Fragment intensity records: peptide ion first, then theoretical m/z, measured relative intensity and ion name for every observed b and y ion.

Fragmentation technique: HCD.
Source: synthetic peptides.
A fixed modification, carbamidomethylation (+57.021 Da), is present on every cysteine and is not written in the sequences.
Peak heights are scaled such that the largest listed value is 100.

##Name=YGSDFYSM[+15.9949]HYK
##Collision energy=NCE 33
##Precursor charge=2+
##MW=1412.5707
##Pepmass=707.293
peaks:
221.092 : 100 = b2,
844.366 : 81 = y6,
681.302 : 76 = y5,
447.235 : 46 = y3,
991.434 : 42 = y7,
310.176 : 41 = y2,
423.151 : 37 = b4,
625.761 : 32 = y10++,
308.124 : 26 = b3,
147.113 : 24 = y1,
597.250 : 24 = y9++,
1250.515 : 24 = y10,
496.221 : 22 = y7++,
594.270 : 21 = y4,
1106.461 : 19 = y8,
553.734 : 16 = y8++,
1193.493 : 16 = y9,
570.219 : 13 = b5,
1104.409 : 8 = b9,
422.687 : 6 = y6++,
733.283 : 4 = b6,
820.315 : 4 = b7,
1267.472 : 3 = b10
END

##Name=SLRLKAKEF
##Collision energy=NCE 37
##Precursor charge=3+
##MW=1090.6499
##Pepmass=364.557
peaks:
357.224 : 100 = b3,
166.086 : 69 = y1,
598.404 : 47 = b5,
669.441 : 22 = b6,
201.123 : 17 = b2,
399.271 : 15 = b7++,
470.309 : 12 = b4,
423.224 : 10 = y3,
494.261 : 9 = y4,
179.116 : 8 = b3++,
335.224 : 8 = b6++,
446.274 : 6 = y7++,
502.816 : 5 = y8++,
295.129 : 4 = y2,
622.356 : 3 = y5,
797.536 : 3 = b7,
463.793 : 2 = b8++
END

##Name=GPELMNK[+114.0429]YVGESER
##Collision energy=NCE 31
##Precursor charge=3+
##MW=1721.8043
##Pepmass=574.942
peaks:
577.258 : 100 = y5,
676.326 : 47 = y6,
839.389 : 29 = y7,
284.124 : 17 = b3,
155.081 : 13 = b2,
391.194 : 11 = y3,
520.236 : 10 = y4,
175.119 : 8 = y1,
663.809 : 6 = y10++,
397.208 : 5 = b4,
598.289 : 5 = y9++,
884.429 : 5 = b7,
1047.493 : 5 = b8,
528.249 : 4 = b5,
720.351 : 4 = y11++,
1081.527 : 3 = y8,
304.162 : 2 = y2,
338.667 : 2 = y6++,
442.718 : 2 = b7++,
602.295 : 2 = b10++,
642.292 : 2 = b6,
1195.570 : 2 = y9,
524.250 : 1 = b8++
END

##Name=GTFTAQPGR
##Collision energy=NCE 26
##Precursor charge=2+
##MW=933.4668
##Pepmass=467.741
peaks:
629.337 : 100 = y6,
528.289 : 91 = y5,
329.193 : 75 = y3,
457.252 : 46 = y4,
776.405 : 44 = y7,
388.706 : 20 = y7++,
159.076 : 14 = b2,
407.193 : 10 = b4,
439.230 : 6 = y8++,
175.119 : 5 = y1,
315.172 : 3 = y6++,
478.230 : 3 = b5,
606.288 : 2 = b6,
264.648 : 1 = y5++
END

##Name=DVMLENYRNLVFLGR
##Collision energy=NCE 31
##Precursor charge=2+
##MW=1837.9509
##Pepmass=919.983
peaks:
862.469 : 100 = y14++,
626.352 : 25 = y10++,
175.119 : 16 = y1,
346.143 : 16 = b3,
492.293 : 13 = y4,
1347.673 : 11 = b11,
215.103 : 9 = b2,
232.140 : 9 = y2,
818.488 : 8 = y7,
1494.741 : 7 = b12,
1664.846 : 7 = b14,
345.224 : 6 = y3,
591.361 : 6 = y5,
624.806 : 6 = b10++,
459.227 : 5 = b4,
569.330 : 5 = y9++,
812.935 : 5 = y13++,
1607.825 : 5 = b13,
1248.604 : 4 = b10,
588.270 : 3 = b5,
704.445 : 3 = y6,
747.415 : 3 = y12++,
1021.477 : 3 = b8,
1135.520 : 3 = b9,
487.798 : 2 = y8++,
674.340 : 2 = b11++,
690.873 : 2 = y11++,
865.376 : 2 = b7,
568.264 : 1 = b9++,
804.416 : 1 = b13++,
1380.738 : 1 = y11
END

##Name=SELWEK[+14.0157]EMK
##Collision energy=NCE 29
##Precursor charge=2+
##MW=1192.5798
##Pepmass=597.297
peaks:
864.428 : 100 = y6,
489.260 : 95 = y7++,
217.082 : 85 = b2,
916.441 : 71 = b7,
977.512 : 63 = y7,
278.153 : 49 = y2,
678.349 : 48 = y5,
1047.482 : 31 = b8,
549.307 : 29 = y4,
147.113 : 27 = y1,
330.166 : 21 = b3,
432.718 : 19 = y6++,
553.781 : 18 = y8++,
516.245 : 4 = b4,
645.288 : 4 = b5
END